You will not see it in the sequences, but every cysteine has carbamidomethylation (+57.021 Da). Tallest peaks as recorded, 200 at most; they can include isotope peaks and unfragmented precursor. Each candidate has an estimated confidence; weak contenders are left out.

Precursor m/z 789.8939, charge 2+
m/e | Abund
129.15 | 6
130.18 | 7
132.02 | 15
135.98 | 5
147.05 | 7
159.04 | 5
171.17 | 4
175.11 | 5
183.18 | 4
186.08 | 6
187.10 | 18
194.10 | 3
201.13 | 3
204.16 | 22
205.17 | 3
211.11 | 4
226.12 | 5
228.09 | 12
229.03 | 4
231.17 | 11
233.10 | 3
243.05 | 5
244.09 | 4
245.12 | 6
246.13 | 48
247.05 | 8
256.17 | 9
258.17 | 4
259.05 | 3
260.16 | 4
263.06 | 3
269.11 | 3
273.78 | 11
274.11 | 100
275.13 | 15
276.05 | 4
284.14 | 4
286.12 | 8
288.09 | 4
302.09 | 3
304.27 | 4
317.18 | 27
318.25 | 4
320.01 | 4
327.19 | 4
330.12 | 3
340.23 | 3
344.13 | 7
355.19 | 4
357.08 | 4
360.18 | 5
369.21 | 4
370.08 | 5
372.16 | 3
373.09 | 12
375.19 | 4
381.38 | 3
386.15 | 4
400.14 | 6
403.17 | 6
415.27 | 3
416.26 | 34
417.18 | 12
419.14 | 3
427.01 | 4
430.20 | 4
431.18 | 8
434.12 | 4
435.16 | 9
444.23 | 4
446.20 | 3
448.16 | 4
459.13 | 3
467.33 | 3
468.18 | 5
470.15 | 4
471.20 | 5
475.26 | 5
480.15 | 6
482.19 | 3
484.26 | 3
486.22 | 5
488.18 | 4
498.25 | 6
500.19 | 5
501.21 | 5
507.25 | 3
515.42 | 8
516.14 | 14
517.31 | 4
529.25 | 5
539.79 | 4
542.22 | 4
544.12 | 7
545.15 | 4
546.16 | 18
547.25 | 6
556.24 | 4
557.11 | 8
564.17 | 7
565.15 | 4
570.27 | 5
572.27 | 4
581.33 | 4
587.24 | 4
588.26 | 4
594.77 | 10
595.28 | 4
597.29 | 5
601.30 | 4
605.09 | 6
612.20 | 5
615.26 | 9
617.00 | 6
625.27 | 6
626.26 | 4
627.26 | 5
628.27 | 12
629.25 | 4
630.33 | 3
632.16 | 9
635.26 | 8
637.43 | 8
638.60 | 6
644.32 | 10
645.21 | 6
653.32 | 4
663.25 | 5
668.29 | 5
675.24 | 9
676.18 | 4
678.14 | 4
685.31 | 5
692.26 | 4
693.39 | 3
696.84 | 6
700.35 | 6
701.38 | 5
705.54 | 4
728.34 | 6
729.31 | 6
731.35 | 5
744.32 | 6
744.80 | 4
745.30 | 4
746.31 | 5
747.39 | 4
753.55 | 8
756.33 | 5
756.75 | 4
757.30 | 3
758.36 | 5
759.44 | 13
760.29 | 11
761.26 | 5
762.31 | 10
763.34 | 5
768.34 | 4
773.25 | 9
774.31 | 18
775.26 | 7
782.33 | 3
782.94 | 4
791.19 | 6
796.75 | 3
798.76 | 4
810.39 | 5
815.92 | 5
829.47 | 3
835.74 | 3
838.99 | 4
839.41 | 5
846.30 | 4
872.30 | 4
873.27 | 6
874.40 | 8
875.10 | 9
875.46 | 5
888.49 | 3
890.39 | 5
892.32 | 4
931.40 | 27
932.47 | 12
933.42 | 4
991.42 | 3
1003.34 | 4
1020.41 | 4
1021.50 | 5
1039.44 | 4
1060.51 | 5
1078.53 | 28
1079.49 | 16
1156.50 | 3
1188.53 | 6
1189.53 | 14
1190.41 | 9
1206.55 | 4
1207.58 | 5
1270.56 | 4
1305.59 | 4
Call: SWVQFGDDEVVLGK [high, 99%]
Calculated mass: 1577.7726 Da
Bonds covered: 12 of 13
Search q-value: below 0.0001
Taxon: Trichodesmium erythraeum
Fragment ions: 274.11 is b_2, 246.13 is a_2, 416.26 is y_4, 1078.53 is y_10, 931.40 is y_9, 317.18 is y_3, 204.16 is y_2, 187.10 is y_2-NH3, 1079.49 is y_10 13C, 1189.53 is y_11-NH3, 759.44 is y_7, 932.47 is y_9 13C, 417.18 is y_4 13C, 373.09 is b_3, 594.77 is y_11-H2O^2, 644.32 is y_6, 1190.41 is y_11-NH3 13C, 256.17 is b_2-H2O, 515.42 is y_5, 874.40 is y_8, 147.05 is y_1, 1188.53 is y_11-H2O, 501.21 is b_4, 159.04 is immonium W, 1060.51 is y_10-H2O, 1206.55 is y_11, 355.19 is b_3-H2O, 484.26 is b_4-NH3

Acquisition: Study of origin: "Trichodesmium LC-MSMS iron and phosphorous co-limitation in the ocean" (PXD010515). The sample comes from Trichodesmium erythraeum IMS101. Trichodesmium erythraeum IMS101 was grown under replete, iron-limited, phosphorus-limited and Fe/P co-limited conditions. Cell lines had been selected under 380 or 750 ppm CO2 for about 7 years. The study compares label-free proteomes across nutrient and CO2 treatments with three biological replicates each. Recorded for this sample: strain: IMS101. Enzyme: trypsin. MS used: Orbitrap Fusion. MS2 resolution: low (0.5 m/z tolerance).